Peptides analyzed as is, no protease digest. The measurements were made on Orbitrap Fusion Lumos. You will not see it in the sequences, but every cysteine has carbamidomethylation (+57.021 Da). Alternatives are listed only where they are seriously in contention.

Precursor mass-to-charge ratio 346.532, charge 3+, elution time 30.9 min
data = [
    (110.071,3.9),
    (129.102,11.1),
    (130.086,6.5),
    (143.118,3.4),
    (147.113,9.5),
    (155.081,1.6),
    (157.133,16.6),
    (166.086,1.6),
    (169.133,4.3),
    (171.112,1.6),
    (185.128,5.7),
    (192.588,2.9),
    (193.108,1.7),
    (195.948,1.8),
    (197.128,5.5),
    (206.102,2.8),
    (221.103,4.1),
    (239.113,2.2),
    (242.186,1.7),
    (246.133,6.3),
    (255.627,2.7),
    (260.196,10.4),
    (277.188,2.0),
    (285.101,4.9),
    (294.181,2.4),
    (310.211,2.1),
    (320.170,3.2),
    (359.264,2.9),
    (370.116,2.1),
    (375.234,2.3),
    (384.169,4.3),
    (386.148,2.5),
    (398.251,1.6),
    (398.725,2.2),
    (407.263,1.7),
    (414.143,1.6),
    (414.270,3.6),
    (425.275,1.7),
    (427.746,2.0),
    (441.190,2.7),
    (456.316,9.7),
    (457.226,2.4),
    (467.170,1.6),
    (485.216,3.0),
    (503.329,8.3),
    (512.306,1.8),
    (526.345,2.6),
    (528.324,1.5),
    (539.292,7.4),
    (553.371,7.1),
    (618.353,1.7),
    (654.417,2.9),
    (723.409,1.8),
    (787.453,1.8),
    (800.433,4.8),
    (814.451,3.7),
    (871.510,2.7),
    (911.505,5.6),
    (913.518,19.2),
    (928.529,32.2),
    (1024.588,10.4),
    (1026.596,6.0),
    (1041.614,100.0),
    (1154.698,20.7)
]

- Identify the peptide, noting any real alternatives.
  VM(ox)HTPPVLK
Chance of being right: 99%

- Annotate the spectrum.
  imm(H) = 110.071; y1-H2O = 129.102; y1-NH3 = 130.086; y1 = 147.113; b3++ = 192.588; y2-H2O = 242.186; y2 = 260.196; y5++ = 277.188; b3-CH4SO = 320.170; y3 = 359.264; b3 = 384.169; y4 = 456.316; b4 = 485.216; y5 = 553.371; y6 = 654.417

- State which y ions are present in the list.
  y1, y2, y3, y4, y5 and y6.

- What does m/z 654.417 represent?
  It is y6 at m/z 654.417: the last 6 residues (TPPVLK), charge 1+.